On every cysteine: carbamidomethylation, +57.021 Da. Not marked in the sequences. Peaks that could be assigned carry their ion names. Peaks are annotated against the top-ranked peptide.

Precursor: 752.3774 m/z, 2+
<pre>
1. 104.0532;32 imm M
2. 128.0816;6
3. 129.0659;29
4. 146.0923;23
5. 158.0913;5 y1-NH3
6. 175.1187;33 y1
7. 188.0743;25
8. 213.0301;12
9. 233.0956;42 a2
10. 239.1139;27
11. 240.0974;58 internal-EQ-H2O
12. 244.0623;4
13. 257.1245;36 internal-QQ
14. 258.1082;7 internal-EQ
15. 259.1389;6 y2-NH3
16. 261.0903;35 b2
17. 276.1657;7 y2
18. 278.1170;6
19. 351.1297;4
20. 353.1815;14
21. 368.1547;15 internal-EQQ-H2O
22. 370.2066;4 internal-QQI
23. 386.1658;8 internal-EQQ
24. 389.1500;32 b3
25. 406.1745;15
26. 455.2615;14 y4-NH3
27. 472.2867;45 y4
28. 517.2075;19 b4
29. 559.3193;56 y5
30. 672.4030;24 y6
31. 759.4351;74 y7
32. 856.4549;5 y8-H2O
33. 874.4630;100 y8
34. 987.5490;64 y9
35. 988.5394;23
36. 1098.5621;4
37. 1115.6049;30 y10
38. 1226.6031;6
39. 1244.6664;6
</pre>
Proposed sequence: MEQQIDSLSPVTR 99%
Chemical formula: C62H106N18O23S
Calculated monoisotopic mass: 1502.7399 Da
Matched intensity: 79%
Precursor neutral mass: 1502.740 Da

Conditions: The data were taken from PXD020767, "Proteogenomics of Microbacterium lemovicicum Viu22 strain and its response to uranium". Species sampled: Microbacterium sp. LEw-1055. Proteins separated by SDS-PAGE, bands sliced and digested with trypsin; peptides analysed by nanoLC-MS/MS on a Q Exactive HF with a 180-min gradient. The sample: strain: Viu22. Proteins were cut into peptides with trypsin. Spectrometer: Q Exactive HF.